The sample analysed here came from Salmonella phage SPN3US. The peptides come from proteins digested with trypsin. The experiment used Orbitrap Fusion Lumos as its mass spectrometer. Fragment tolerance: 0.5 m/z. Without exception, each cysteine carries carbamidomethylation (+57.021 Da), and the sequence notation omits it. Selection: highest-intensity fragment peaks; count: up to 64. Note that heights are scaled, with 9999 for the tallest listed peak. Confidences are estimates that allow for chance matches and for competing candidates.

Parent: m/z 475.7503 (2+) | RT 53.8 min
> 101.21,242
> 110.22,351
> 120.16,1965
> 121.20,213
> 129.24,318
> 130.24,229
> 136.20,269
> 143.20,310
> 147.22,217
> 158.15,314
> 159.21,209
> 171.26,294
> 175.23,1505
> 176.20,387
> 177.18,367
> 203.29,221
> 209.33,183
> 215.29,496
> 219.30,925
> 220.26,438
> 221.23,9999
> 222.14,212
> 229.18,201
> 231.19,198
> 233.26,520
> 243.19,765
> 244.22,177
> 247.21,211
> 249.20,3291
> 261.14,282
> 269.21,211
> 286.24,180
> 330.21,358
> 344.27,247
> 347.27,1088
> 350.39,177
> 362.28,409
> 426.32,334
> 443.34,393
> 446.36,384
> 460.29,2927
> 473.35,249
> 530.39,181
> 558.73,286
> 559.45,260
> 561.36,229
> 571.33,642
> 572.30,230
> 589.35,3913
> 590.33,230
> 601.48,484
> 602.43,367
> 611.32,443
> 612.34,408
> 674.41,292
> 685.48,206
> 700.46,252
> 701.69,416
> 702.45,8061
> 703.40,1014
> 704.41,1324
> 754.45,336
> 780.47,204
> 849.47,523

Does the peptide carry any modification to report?
No modification to report.

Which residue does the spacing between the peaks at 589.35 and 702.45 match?
The peaks are 113.10 apart, matching leucine or isoleucine (L/I) with residue mass 113.08.

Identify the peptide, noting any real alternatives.
#1 TFLELGDR, probability 0.99

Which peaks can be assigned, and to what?
| m/z | ion |
|---|---|
| 120.16 | immonium F |
| 158.15 | y1-NH3+ |
| 175.23 | y1+ |
| 221.23 | a2+ |
| 231.19 | b2-H2O+ |
| 249.20 | b2+ |
| 330.21 | y3-NH3+ |
| 344.27 | b3-H2O+ |
| 347.27 | y3+ |
| 362.28 | b3+ |
| 443.34 | y4-NH3+ |
| 460.29 | y4+ |
| 473.35 | b4-H2O+ |
| 571.33 | y5-H2O+ |
| 589.35 | y5+ |
| 590.33 | y5+ M+1 |
| 685.48 | y6-NH3+ |
| 702.45 | y6+ |
| 703.40 | y6+ M+1 |
| 849.47 | y7+ |

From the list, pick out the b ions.
b2 and b3.